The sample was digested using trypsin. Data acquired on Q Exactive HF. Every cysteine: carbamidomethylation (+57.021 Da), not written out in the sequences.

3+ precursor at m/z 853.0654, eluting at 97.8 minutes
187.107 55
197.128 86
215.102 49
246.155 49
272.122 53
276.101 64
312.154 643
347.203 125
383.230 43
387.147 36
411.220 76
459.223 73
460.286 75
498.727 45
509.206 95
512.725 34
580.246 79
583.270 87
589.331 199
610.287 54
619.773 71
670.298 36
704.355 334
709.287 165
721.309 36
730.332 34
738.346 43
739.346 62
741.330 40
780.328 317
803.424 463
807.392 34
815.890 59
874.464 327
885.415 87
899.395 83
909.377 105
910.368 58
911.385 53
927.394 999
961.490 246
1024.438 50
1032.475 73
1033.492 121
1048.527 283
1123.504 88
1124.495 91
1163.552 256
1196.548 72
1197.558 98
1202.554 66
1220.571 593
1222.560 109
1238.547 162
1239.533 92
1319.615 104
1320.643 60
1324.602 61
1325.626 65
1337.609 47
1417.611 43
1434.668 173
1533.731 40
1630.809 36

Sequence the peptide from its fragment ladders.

A precursor at m/z 853.0654 with charge 3+ means a neutral mass of 2556.174 Da.

Here is the y series, read from the C-terminus and starting from water plus a proton (19.018):
y2 246.155: +227.137 = a gap that fits A + R, or L/I + N, or Q + V (order open)
y3 347.203: +101.048 = T
y4 460.286: +113.083 = L/I
y5 589.331: +129.045 = E
y6 704.355: +115.024 = D
y7 803.424: +99.069 = V
y8 874.464: +71.040 = A
y9 961.490: +87.026 = S
y10 1048.527: +87.037 = S
y11 1163.552: +115.025 = D
y12 1220.571: +57.019 = G
y14 1434.668: +214.097 = a gap that fits D + V (order open)
y15 1533.731: +99.063 = V
From the final y ion to the full peptide (MH+): 1023.45 = an unread stretch

The b-ion series, read from the N-terminus, with a start of 1.007 (one proton):
b 509.206: +508.199 = an unread stretch
b 580.246: +71.040 = A
b 709.287: +129.041 = E
b 780.328: +71.041 = A
b 927.394: +147.066 = F
b 1024.438: +97.044 = P
b 1123.504: +99.066 = V
b 1238.547: +115.043 = D
b 1337.609: +99.062 = V

Putting the steps together: <508.199>AEAFPVDVGDSSAVDELT<227.137>. This is not a full sequence. Any L could be I.

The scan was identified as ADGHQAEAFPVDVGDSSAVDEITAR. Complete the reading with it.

508.199: ADGHQ, 508.203 by calculation
227.137: AR, 227.138 by calculation
Calculated mass 2556.173 Da; observed 2556.174 Da.

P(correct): 99%
Assignments: int(VD-CO) at 187.107 | int(PV) at 197.128 | int(VD) at 215.102 | y2 at 246.155 | int(AEA) at 272.122 | int(PVD) at 312.154 | y3 at 347.203 | int(DVGD) at 387.147 | int(PVDV) at 411.220 | int(FPVD) at 459.223 | y4 at 460.286 | b5 at 509.206 | b10 2+ at 512.725 | b6 at 580.246 | int(PVDVGD) at 583.270 | y5 at 589.331 | b12 2+ at 619.773 | y6 at 704.355 | b7 at 709.287 | b8 at 780.328 | y7 at 803.424 | y16-NH3 2+ at 807.392 | y16 2+ at 815.890 | y8 at 874.464 | a9 at 899.395 | b9-H2O at 909.377 | b9-NH3 at 910.368 | b9 at 927.394 | y9 at 961.490 | b10 at 1024.438 | y10 at 1048.527 | b11 at 1123.504 | y11 at 1163.552 | y12-H2O at 1202.554 | y12 at 1220.571 | b12 at 1238.547 | b13 at 1337.609 | y14 at 1434.668 | y15 at 1533.731